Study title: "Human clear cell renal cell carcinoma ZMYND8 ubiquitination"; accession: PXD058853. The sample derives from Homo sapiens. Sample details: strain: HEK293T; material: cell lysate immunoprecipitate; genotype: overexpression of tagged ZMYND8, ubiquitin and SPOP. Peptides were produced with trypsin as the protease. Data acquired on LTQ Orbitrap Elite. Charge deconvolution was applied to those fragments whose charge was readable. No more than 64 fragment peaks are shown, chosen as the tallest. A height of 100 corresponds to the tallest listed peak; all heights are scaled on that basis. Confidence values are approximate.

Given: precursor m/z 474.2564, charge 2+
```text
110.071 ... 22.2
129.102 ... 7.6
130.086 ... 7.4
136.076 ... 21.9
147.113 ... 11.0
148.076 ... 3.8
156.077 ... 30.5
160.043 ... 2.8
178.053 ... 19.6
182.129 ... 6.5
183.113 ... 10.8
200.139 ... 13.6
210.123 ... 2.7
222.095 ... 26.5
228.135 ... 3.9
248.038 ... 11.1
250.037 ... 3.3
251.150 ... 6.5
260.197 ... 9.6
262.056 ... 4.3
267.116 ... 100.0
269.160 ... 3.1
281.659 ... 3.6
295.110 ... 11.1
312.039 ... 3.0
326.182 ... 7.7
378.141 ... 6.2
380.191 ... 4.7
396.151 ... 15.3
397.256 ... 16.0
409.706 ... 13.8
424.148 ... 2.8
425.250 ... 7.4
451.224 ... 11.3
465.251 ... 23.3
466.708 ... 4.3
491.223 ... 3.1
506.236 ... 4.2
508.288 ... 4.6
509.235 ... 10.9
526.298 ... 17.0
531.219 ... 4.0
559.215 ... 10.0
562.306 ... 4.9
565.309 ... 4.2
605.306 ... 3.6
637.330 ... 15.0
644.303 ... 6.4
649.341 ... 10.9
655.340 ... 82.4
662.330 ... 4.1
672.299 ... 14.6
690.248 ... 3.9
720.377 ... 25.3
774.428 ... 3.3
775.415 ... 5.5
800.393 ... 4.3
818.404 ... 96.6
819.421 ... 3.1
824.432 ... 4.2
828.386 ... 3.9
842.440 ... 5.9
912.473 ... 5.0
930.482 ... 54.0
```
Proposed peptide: QVASHVGLH
Certainty: 0.99
Alternative assignments: none found
Modifications: none | Molecular formula: C41H66N14O12 | Theoretical neutral mass: 946.4985 Da | From protein: Pre-mRNA-processing factor 19 (PRPF19, Q9UMS4) | Organism: Homo sapiens | Termini: one end was not made by the enzyme | Residues the ladder does not order: Q1-V2
Labelled peaks: {"156.077": "y1", "269.160": "y2", "326.182": "y3", "425.250": "y4", "562.306": "y5", "281.659": "y5++", "649.341": "y6", "720.377": "y7", "228.135": "b2", "251.150": "y2-H2O", "210.123": "b2-H2O", "506.236": "b5-NH3", "605.306": "b6-NH3", "662.330": "b7-NH3", "774.428": "b8-H2O", "775.415": "b8-NH3", "200.139": "a2", "465.251": "parent-H2O++", "110.071": "immonium H"}